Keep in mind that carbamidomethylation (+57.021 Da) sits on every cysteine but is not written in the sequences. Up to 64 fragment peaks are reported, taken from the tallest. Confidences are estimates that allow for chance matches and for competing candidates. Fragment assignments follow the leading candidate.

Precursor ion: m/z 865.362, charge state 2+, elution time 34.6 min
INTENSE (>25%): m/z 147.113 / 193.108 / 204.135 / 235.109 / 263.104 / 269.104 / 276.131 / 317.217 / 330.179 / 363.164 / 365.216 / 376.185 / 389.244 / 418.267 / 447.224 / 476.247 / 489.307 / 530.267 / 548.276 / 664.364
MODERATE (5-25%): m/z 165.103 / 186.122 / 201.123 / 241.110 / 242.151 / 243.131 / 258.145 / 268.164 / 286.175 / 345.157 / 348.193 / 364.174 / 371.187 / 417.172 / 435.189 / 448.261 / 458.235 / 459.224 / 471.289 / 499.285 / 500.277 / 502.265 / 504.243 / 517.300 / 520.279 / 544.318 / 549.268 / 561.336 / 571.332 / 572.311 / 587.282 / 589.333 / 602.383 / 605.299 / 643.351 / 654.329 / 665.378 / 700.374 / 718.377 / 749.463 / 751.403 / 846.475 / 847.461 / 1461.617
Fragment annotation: 147.11 y1, 241.11 a2, 269.10 b2, 654.33 y5, 1461.62 y12
Proposed sequence: HMSTCALCDFCSLK
Estimated probability: 0.60

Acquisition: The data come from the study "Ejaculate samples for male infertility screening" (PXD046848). Sample origin: Homo sapiens. The study compares the proteome of whole ejaculate with the proteomes of seminal plasma and spermatozoa separated from the same ejaculate. The aim is to judge whether ejaculate can serve as a simple specimen for protein markers of male fertility. Semen came from three healthy normozoospermic fertile donors; each fraction was measured by label-free shotgun proteomics with technical replicate injections. The sample: material: whole ejaculate; clinical group: healthy normozoospermic fertile. Protein digestion was performed with trypsin. Recorded on Q Exactive HF.